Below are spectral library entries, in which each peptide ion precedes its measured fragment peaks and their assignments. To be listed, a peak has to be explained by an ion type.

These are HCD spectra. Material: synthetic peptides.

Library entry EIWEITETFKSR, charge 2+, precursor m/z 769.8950
```text
159.092 78 (immonium W)
175.119 25 (y1)
215.139 81 (a2)
225.122 10 (b2-H2O)
243.134 52 (b2)
262.151 56 (y2)
316.129 57 (internal WE)
390.246 29 (y3)
411.202 41 (b3-H2O)
429.213 85 (b3)
491.272 15 (y8++)
530.260 24 (a4)
537.313 40 (y4)
540.245 37 (b4-H2O)
555.797 26 (y9++)
558.255 187 (b4)
638.362 79 (y5)
639.827 13 (y10-H2O++)
640.318 28 (y10-NH3++)
643.347 13 (a5)
648.833 615 (y10++)
653.334 17 (b5-H2O)
671.340 76 (b5)
705.374 55 (y11++)
754.375 27 (b6-H2O)
760.891 999 (p-H2O++)
767.405 114 (y6)
772.390 30 (b6)
868.452 332 (y7)
883.413 20 (b7-H2O)
901.434 14 (b7)
981.536 159 (y8)
984.463 12 (b8-H2O)
1110.580 106 (y9)
1296.664 70 (y10)
```
Est. probability: 99%

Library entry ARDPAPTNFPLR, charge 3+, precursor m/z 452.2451
```text
120.081 45 (immonium F)
193.131 30 (y3++)
220.617 27 (b4++)
256.134 29 (b5++)
266.665 28 (y4++)
304.661 52 (b6++)
343.170 49 (b3)
346.180 21 (b7-H2O++)
355.185 46 (b7++)
385.255 261 (y3)
403.201 69 (b8-H2O++)
412.206 28 (b8++)
413.732 84 (y7-H2O++)
422.737 330 (y7++)
440.224 94 (b4)
446.242 999 (p-H2O+++)
476.735 44 (b9-H2O++)
483.268 52 (a5)
485.741 54 (b9++)
511.262 586 (b5)
532.324 129 (y4)
646.367 167 (y5)
709.362 34 (b7)
747.414 89 (y6)
823.404 59 (b8)
826.454 36 (y7-H2O)
827.448 37 (y7-NH3)
844.468 92 (y7)
```
Est. probability: 99%

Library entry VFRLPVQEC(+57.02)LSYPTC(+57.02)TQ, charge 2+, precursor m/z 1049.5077
```text
147.077 29 (y1)
248.124 70 (y2)
262.086 20 (internal TC(+57.02))
341.128 19 (internal PTC(+57.02)-H2O)
359.138 38 (internal PTC(+57.02))
390.144 15 (y3-H2O)
403.245 49 (b3)
408.154 94 (y3)
460.186 59 (internal PTC(+57.02)T)
509.203 14 (y4)
516.329 75 (b4)
588.245 63 (y5-H2O)
589.230 12 (y5-NH3)
606.255 999 (y5)
656.348 16 (b11-H2O++)
712.450 66 (b6)
737.879 23 (b12-H2O++)
746.883 16 (b12++)
769.318 167 (y6)
795.412 12 (b13++)
836.930 12 (b14-H2O++)
840.509 53 (b7)
845.937 15 (b14++)
856.351 65 (y7)
916.945 18 (b15-H2O++)
925.950 19 (b15++)
967.473 14 (b16-H2O++)
969.434 17 (y8)
969.552 53 (b8)
976.474 36 (b16++)
1040.503 35 (p-H2O++)
1129.464 19 (y9)
1129.585 28 (b9)
1214.672 17 (a10)
1242.667 124 (b10)
1258.512 15 (y10)
1311.684 14 (b11-H2O)
1329.698 144 (b11)
1386.567 19 (y11)
1464.767 57 (a12)
1474.752 17 (b12-H2O)
1492.762 691 (b12)
1582.687 24 (y13)
1690.863 45 (b14)
1850.891 23 (b15)
```
Est. probability: 99%

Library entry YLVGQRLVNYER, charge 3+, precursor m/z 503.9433
```text
136.076 131 (immonium Y)
175.119 12 (y1)
249.159 254 (a2)
277.154 134 (b2)
498.269 28 (p-NH3+++)
567.804 274 (y9++)
581.267 17 (y4)
608.824 18 (y10-NH3++)
617.338 999 (y10++)
673.880 158 (y11++)
```
Est. probability: 99%

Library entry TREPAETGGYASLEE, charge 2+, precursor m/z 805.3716
```text
136.076 146 (immonium Y)
148.061 99 (y1)
201.123 137 (internal SL)
215.139 66 (internal LE-CO)
241.129 66 (b2-NH3)
243.134 312 (internal LE)
258.156 100 (b2)
259.092 999 (y2-H2O)
277.103 622 (y2)
330.166 233 (internal SLE)
387.199 236 (b3)
390.187 237 (y3)
401.204 135 (internal ASLE)
477.219 263 (y4)
531.746 269 (b10++)
548.257 201 (y5)
555.290 165 (b5)
558.260 123 (b11-H2O++)
567.265 345 (b11++)
601.775 800 (b12-H2O++)
610.781 614 (b12++)
658.318 734 (b13-H2O++)
667.323 405 (b13++)
684.332 446 (b6)
711.320 62 (y6)
722.839 326 (b14-H2O++)
731.844 909 (b14++)
768.339 57 (y7)
785.379 236 (b7)
796.364 358 (p-H2O++)
825.361 101 (y8)
842.401 125 (b8)
899.421 194 (b9)
926.408 152 (y9)
1062.485 579 (b10)
1105.527 70 (a11)
1133.523 935 (b11)
1202.543 317 (b12-H2O)
1220.554 683 (b12)
1223.544 124 (y12)
1305.639 78 (a13)
1333.638 873 (b13)
1352.583 58 (y13)
1462.674 94 (b14)
```
Est. probability: 99%